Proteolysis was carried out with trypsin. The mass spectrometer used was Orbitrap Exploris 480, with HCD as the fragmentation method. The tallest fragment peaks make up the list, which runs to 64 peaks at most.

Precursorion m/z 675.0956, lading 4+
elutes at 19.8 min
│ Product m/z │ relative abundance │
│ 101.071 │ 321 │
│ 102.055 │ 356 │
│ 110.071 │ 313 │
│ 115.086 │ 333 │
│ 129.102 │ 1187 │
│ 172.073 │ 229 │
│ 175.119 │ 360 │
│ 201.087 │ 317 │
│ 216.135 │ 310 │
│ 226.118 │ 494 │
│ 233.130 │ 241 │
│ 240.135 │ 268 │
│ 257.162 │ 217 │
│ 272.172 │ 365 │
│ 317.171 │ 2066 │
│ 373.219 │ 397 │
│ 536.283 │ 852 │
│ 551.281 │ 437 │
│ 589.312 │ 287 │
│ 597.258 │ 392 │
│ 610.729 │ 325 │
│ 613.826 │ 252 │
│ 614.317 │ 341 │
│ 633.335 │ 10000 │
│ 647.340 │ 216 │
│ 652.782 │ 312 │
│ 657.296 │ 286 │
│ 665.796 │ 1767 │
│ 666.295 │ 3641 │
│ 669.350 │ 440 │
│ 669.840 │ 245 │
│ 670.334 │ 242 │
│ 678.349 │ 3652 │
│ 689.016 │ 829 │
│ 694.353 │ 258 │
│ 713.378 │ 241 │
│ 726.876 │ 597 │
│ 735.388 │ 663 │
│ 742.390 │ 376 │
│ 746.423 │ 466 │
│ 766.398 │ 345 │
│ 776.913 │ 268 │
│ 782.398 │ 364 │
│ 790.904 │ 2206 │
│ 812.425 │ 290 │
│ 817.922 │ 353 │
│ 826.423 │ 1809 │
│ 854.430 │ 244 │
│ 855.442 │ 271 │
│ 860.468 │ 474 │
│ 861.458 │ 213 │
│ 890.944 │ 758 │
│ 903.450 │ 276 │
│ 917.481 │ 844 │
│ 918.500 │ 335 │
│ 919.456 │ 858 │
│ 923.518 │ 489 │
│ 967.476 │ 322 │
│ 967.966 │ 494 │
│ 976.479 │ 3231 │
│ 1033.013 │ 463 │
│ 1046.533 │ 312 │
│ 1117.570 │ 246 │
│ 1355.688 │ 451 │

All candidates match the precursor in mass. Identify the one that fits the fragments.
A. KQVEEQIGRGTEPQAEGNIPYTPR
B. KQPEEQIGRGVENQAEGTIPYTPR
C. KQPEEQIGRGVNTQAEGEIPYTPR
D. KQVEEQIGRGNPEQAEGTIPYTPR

Final answer: A, KQVEEQIGRGTEPQAEGNIPYTPR.

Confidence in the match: 99%
Peak labels:
633.335: y5
678.349: b12++
976.479: b18++
790.904: b14++
317.171: y5++
826.423: b15++
919.456: b17++
536.283: y4
917.481: y8
689.016: b19+++
890.944: b16++
726.876: b13++
967.966: b18-NH3++
226.118: int. PQ
860.468: y7
746.423: y6
1033.013: b19++
1355.688: b12
669.350: b12-H2O++
551.281: b15+++
373.219: y3
597.258: int. PQAEGN
272.172: y2
782.398: b14-NH3++
175.119: y1
102.055: imm. E
614.317: b5
967.476: b18-H2O++
101.071: imm. Q
201.087: int. AE
1046.533: y9
240.135: b2-NH3
613.826: b11++
1117.570: y10
669.840: b12-NH3++
172.073: int. GN
257.162: b2